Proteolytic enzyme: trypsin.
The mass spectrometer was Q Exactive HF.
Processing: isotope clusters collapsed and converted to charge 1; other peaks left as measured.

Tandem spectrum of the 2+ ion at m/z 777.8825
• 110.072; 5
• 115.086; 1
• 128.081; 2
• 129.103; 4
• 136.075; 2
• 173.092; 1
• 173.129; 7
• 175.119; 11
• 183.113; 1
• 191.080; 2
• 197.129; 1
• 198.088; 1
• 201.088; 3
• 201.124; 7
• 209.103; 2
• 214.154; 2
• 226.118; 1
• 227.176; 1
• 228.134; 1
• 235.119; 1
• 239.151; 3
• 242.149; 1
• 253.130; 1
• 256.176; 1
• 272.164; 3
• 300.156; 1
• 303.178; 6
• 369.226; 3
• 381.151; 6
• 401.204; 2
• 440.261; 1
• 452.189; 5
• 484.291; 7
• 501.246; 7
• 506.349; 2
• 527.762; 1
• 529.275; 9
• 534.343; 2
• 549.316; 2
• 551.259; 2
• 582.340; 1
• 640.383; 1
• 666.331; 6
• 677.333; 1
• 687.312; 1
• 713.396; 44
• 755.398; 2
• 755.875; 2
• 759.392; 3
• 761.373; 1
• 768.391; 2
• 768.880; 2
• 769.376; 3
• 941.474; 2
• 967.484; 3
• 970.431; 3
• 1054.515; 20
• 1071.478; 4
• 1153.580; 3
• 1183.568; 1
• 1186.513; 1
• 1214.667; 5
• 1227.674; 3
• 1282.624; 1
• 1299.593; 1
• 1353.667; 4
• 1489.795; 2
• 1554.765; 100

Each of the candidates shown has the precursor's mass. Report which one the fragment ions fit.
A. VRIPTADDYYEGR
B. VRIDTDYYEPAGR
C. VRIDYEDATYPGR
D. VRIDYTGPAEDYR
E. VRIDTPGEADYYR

E
For the b and y ions, the match counts are 5 for A, 9 for B, 6 for C, 6 for D and 11 for E.

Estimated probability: 0.99
Peak identities: 175.12 y1; 501.25 y3; 687.31 y5; 970.43 y8; 1071.48 y9; 1186.51 y10; 1299.59 y11; 256.18 b2; 484.29 b4; 1054.52 b10; 527.76 b10^2+; 239.15 b2-NH3; 768.88 precursor-H2O^2+; 769.38 precursor-NH3^2+; 1554.77 precursor; 136.08 immonium Y